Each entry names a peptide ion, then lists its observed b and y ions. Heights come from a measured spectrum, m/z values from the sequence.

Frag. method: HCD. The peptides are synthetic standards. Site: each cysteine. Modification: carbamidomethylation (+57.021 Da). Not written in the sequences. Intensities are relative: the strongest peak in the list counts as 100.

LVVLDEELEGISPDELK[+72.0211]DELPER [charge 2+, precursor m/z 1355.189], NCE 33
175.119	20	y1
213.160	30	b2
312.228	25	b3
401.214	56	y3
425.312	7	b4
514.298	17	y4
540.339	8	b5
643.341	29	y5
669.382	8	b6
758.368	17	y6
798.424	19	b7
958.484	10	y7
1071.568	8	y8
1097.573	15	b10
1200.611	23	y9
1315.638	11	y10
1412.690	75	y11
1499.722	100	y12
1612.807	12	y13
1669.828	47	y14
1798.870	16	y15

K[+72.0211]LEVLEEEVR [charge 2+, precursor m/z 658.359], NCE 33
175.119	25	y1
274.187	15	y2
314.207	28	b2
403.230	4	y3
443.250	31	b3
532.273	14	y4
542.318	4	b4
661.315	21	y5
774.399	46	y6
873.468	45	y7
1002.510	100	y8
1115.594	27	y9

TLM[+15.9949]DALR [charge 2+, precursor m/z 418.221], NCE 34
175.119	100	y1
215.139	37	b2
288.203	6	y2
359.240	11	y3
474.267	10	y4

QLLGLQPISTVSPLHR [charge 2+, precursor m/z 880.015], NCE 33
175.119	7	y1
242.150	14	b2
312.178	1	y2
355.234	10	b3
412.255	12	b4
448.751	1	y8++
505.293	1	y9++
522.315	8	y4
525.340	4	b5
553.819	3	y10++
609.347	13	y5
653.398	2	b6
708.415	4	y6
759.444	1	y14++
809.463	6	y7
896.495	15	y8
1009.579	5	y9
1106.632	100	y10
1234.690	21	y11
1347.774	5	y12
1404.796	17	y13
1517.880	7	y14

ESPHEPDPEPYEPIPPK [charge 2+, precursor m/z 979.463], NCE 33
147.113	8	y1
244.166	26	y2
341.218	100	y3
451.194	18	b4
580.236	27	b5
792.316	9	b7
940.514	8	y8
1166.609	25	y10
1378.689	22	y12
1617.707	10	b14

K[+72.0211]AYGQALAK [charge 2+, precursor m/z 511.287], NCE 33
147.113	18	y1
218.150	22	y2
272.160	33	b2
310.656	1	b5++
331.234	15	y3
346.174	2	b6++
375.711	1	y7++
402.271	15	y4
435.224	17	b3
438.235	1	b8++
530.330	4	y5
587.351	39	y6
620.304	4	b5
691.341	8	b6
750.414	100	y7
804.425	2	b7
821.452	54	y8
875.462	1	b8

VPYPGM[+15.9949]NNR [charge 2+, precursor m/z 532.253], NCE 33
175.119	5	y1
197.128	32	b2
289.162	1	y2
304.134	1	y5++
352.661	56	y6++
360.192	7	b3
403.205	2	y3
434.193	12	y7++
457.245	1	b4
482.719	14	y8++
550.240	1	y4
607.262	10	y5
704.314	100	y6
867.378	23	y7
964.431	8	y8

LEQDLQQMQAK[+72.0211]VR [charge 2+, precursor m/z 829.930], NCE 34
175.119	61	y1
243.134	36	b2
274.187	19	y2
371.193	12	b3
402.723	1	y6++
474.303	26	y3
486.219	28	b4
545.341	38	y4
587.324	2	y9++
599.304	11	b5
673.399	52	y5
727.362	4	b6
804.440	67	y6
855.421	1	b7
932.498	100	y7
986.461	2	b8
1060.557	95	y8
1173.641	38	y9
1288.668	42	y10
1416.726	14	y11
1545.769	1	y12

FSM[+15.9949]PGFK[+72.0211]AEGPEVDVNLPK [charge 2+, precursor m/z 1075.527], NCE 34
147.113	34	y1
235.108	15	b2
244.166	100	y2
357.250	16	y3
382.143	20	b3
471.293	25	y4
570.361	30	y5
685.388	19	y6
883.402	14	b7
884.959	18	y16++
1010.552	24	y9
1067.573	57	y10
1196.616	32	y11
1267.653	56	y12
1467.769	25	y13
1614.837	14	y14
1768.912	23	y16

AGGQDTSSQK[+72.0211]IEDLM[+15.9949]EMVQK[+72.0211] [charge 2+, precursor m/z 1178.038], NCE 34
129.066	2	b2
186.087	6	b3
347.193	2	y2
530.221	9	b6
966.463	100	y7
1081.490	15	y8
1210.533	17	y9

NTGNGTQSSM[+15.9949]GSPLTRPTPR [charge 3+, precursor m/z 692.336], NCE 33
175.119	28	y1
216.098	63	b2
272.172	5	y2
273.119	9	b3
373.219	2	y3
387.162	7	b4
444.184	2	b5
469.283	23	y8++
470.272	12	y4
512.799	7	y9++
541.309	33	y10++
545.231	3	b6
614.827	21	y11++
658.343	49	y12++
701.859	100	y13++
765.888	78	y14++
816.412	30	y15++
844.923	60	y16++
901.944	39	y17++
930.455	92	y18++
980.979	4	y19++

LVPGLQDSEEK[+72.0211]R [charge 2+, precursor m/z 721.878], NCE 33
175.119	20	y1
213.160	4	b2
375.235	11	y2
504.278	4	y3
538.765	2	y8++
615.802	100	y10++
633.320	3	y4
665.336	2	y11++
720.352	21	y5
835.379	28	y6
963.438	24	y7
1076.522	10	y8
1133.543	22	y9
1230.596	33	y10
1268.637	2	b11

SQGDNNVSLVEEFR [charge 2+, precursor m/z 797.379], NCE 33
175.119	14	y1
216.098	23	b2
273.119	6	b3
322.187	19	y2
388.146	4	b4
451.230	13	y3
502.189	2	b5
580.273	25	y4
616.232	3	b6
679.341	23	y5
715.301	3	b7
792.425	20	y6
879.457	100	y7
978.525	29	y8
1092.568	25	y9
1206.611	19	y10
1321.638	8	y11
1378.660	46	y12

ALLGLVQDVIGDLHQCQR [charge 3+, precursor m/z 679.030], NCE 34
175.119	17	y1
185.128	61	b2
298.213	6	b3
303.178	5	y2
355.234	23	b4
364.666	9	y5++
421.208	9	y6++
463.208	18	y3
468.318	6	b5
478.722	2	y7++
507.233	25	y8++
563.775	18	y9++
591.267	32	y4
613.309	13	y10++
670.822	15	y11++
728.326	35	y5
734.852	15	y12++
784.386	18	y13++
840.928	3	y14++
841.410	38	y6
869.439	9	y15++
925.981	3	y16++
956.437	15	y7
1013.458	100	y8
1126.542	63	y9
1225.611	16	y10
1340.638	28	y11
1468.696	12	y12
1567.765	3	y13